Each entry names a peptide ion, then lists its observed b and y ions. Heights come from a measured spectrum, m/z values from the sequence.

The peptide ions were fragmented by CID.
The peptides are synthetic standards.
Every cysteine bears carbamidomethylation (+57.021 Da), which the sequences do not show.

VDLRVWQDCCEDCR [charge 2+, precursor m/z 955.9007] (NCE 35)
[
(335.150 80) = y2
(449.251 1) = b7(2+)
(450.177 4) = y3
(484.288 2) = b4
(579.219 1) = y4
(583.356 3) = b5
(586.779 1) = b9(2+)
(714.260 1) = y10(2+)
(739.250 2) = y5
(769.436 3) = b6
(792.311 4) = y11(2+)
(848.853 999) = y12(2+)
(868.845 1) = b13(2+)
(897.494 10) = b7
(899.280 104) = y6
(906.367 2) = y13(2+)
(1012.521 81) = b8
(1014.307 13) = y7
(1142.366 5) = y8
(1172.552 2) = b9
(1328.445 12) = y9
(1332.582 2) = b10
(1427.514 12) = y10
(1461.625 11) = b11
(1576.652 100) = b12
(1736.682 2) = b13
]

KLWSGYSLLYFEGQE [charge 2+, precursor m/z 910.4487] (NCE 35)
[
(276.119 16) = y2
(333.140 66) = y3
(428.266 63) = b3
(462.183 181) = y4
(468.253 6) = b8(2+)
(515.298 33) = b4
(524.795 4) = b9(2+)
(572.319 21) = b5
(606.327 6) = b10(2+)
(609.251 483) = y5
(679.861 14) = b11(2+)
(735.382 300) = b6
(744.382 78) = b12(2+)
(772.315 680) = y6
(822.414 159) = b7
(836.922 280) = b14(2+)
(885.399 299) = y7
(935.499 374) = b8
(998.483 76) = y8
(1048.583 999) = b9
(1085.515 186) = y9
(1211.646 973) = b10
(1248.578 20) = y10
(1305.600 50) = y11
(1358.714 390) = b11
(1392.632 100) = y12
(1487.757 315) = b12
(1544.778 85) = b13
(1578.711 38) = y13
(1672.837 7) = b14
(1691.795 5) = y14
]

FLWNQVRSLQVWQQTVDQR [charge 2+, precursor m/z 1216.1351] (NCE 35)
[
(418.204 133) = y3
(447.239 44) = b3
(517.273 135) = y4
(561.282 76) = b4
(572.817 54) = b9(2+)
(580.296 20) = y9(2+)
(618.321 161) = y5
(644.326 65) = y10(2+)
(686.380 120) = b11(2+)
(689.341 56) = b5
(744.384 76) = y12(2+)
(746.379 282) = y6
(788.409 135) = b6
(822.434 138) = y13(2+)
(843.449 69) = b13(2+)
(871.968 73) = y14(2+)
(874.438 328) = y7
(907.478 52) = b14(2+)
(935.998 211) = y15(2+)
(944.510 443) = b7
(993.019 126) = y16(2+)
(1031.542 207) = b8
(1060.517 999) = y8
(1065.050 97) = b17(2+)
(1086.059 309) = y17(2+)
(1142.601 183) = y18(2+)
(1144.626 438) = b9
(1159.585 517) = y9
(1272.685 643) = b10
(1287.644 438) = y10
(1371.753 829) = b11
(1400.728 360) = y11
(1487.760 823) = y12
(1557.833 539) = b12
(1643.861 44) = y13
(1685.891 353) = b13
(1742.930 16) = y14
(1813.950 206) = b14
(1870.988 77) = y15
(1914.997 34) = b15
]

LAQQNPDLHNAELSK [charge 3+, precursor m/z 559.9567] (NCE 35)
[
(174.118 1) = y3(2+)
(185.128 84) = b2
(234.145 34) = y2
(274.158 5) = y5(2+)
(313.187 79) = b3
(331.179 14) = y6(2+)
(347.229 39) = y3
(399.709 122) = y7(2+)
(441.246 58) = b4
(456.251 227) = y8(2+)
(476.271 40) = y4
(509.259 68) = b9(2+)
(513.764 59) = y9(2+)
(547.309 206) = y5
(555.289 4) = b5
(562.291 20) = y10(2+)
(566.281 15) = b10(2+)
(601.799 27) = b11(2+)
(619.312 576) = y11(2+)
(652.341 16) = b6
(661.352 143) = y6
(666.321 56) = b12(2+)
(683.341 613) = y12(2+)
(722.863 65) = b13(2+)
(747.371 999) = y13(2+)
(766.379 37) = b14(2+)
(767.368 83) = b7
(782.889 595) = y14(2+)
(798.410 81) = y7
(880.452 16) = b8
(911.495 35) = y8
(1017.511 4) = b9
(1026.521 12) = y9
(1123.574 30) = y10
(1131.554 2) = b10
(1202.591 1) = b11
(1237.617 9) = y11
(1331.634 3) = b12
(1365.676 1) = y12
(1444.718 1) = b13
]

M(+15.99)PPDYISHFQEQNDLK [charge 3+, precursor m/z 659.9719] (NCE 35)
[
(188.116 1) = y3(2+)
(245.095 29) = b2
(245.137 29) = y4(2+)
(260.197 93) = y2
(309.166 2) = y5(2+)
(342.148 7) = b3
(375.224 11) = y3
(457.175 15) = b4
(479.210 30) = b8(2+)
(489.267 19) = y4
(511.251 119) = y8(2+)
(552.745 54) = b9(2+)
(579.781 110) = y9(2+)
(616.774 84) = b10(2+)
(617.325 55) = y5
(620.238 20) = b5
(623.297 87) = y10(2+)
(679.839 53) = y11(2+)
(681.295 33) = b11(2+)
(733.323 19) = b6
(745.324 24) = b12(2+)
(746.368 43) = y6
(761.370 109) = y12(2+)
(802.346 25) = b13(2+)
(818.884 125) = y13(2+)
(820.355 28) = b7
(859.859 283) = b14(2+)
(867.410 999) = y14(2+)
(874.427 51) = y7
(915.936 215) = y15(2+)
(916.401 215) = b15(2+)
(957.413 22) = b8
(1021.495 73) = y8
(1104.482 5) = b9
(1158.554 3) = y9
(1232.541 9) = b10
(1245.586 13) = y10
(1361.583 2) = b11
]

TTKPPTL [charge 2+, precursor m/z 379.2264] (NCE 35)
[
(132.102 89) = y1
(203.103 338) = b2
(233.150 28) = y2
(263.155 13) = b5(2+)
(278.179 13) = y5(2+)
(313.679 114) = b6(2+)
(328.703 43) = y6(2+)
(330.202 33) = y3
(331.198 76) = b3
(427.255 207) = y4
(428.250 59) = b4
(525.303 34) = b5
(555.350 999) = y5
(626.351 264) = b6
(656.398 98) = y6
]

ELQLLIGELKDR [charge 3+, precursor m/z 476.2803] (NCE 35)
[
(175.119 16) = y1
(209.624 2) = y3(2+)
(243.134 12) = b2
(266.166 22) = y4(2+)
(290.146 8) = y2
(330.687 51) = y5(2+)
(359.198 706) = y6(2+)
(371.193 6) = b3
(415.740 999) = y7(2+)
(418.241 14) = y3
(472.282 1) = y8(2+)
(484.277 1) = b4
(528.824 330) = y9(2+)
(531.325 19) = y4
(569.348 1) = b10(2+)
(592.854 166) = y10(2+)
(597.361 3) = b5
(626.861 2) = b11(2+)
(660.367 5) = y5
(710.445 2) = b6
(717.389 132) = y6
(767.466 2) = b7
(830.473 4) = y7
(896.509 1) = b8
]

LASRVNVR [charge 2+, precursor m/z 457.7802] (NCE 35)
[
(175.119 778) = y1
(185.128 248) = b2
(244.153 77) = y4(2+)
(264.169 24) = b5(2+)
(272.160 260) = b3
(274.187 313) = y2
(321.190 29) = b6(2+)
(322.204 81) = y5(2+)
(365.720 331) = y6(2+)
(370.724 110) = b7(2+)
(388.230 284) = y3
(401.238 638) = y7(2+)
(428.262 474) = b4
(487.299 649) = y4
(527.330 115) = b5
(641.373 524) = b6
(643.400 68) = y5
(730.432 69) = y6
(740.441 999) = b7
(801.469 21) = y7
]